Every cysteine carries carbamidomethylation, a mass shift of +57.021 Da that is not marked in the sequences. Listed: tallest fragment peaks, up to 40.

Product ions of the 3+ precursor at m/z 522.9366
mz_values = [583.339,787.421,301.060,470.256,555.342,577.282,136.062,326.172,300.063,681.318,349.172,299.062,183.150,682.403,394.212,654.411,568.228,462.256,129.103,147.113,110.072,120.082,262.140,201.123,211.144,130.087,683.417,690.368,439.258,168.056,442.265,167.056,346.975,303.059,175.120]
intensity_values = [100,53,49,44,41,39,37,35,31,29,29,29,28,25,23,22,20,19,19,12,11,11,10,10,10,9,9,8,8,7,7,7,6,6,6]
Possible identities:
- S(ph)RMILVPIDISDK (confident, 99%)
Modifications: phosphorylation on S1 | From protein: Universal stress protein F (uspF, A0A377WHB3) | Location: 2-14 | Species: Klebsiella pneumoniae | Stretches of unproven order: S1-I4
Matched peaks: y1 147.113; y2 262.140; y3 349.172; y4 462.256; y5 577.282; y6 690.368; y7 787.421; y7²⁺ 394.212; b4 568.228; b5 681.318; y1-H2O 129.103; y1-NH3 130.087; b4-H3PO4 470.256; b5-H3PO4 583.339; b6-H3PO4 682.403; internal PI-CO 183.150; internal IS 201.123; internal PI 211.144; internal PID 326.172; internal PIDI 439.258

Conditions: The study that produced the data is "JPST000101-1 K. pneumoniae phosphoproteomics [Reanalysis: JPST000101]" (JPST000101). This one is from Klebsiella pneumoniae. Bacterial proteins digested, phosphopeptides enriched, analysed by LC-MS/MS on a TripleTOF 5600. The enzyme used for digestion was trypsin. Mass spectrometer used: TripleTOF 5600.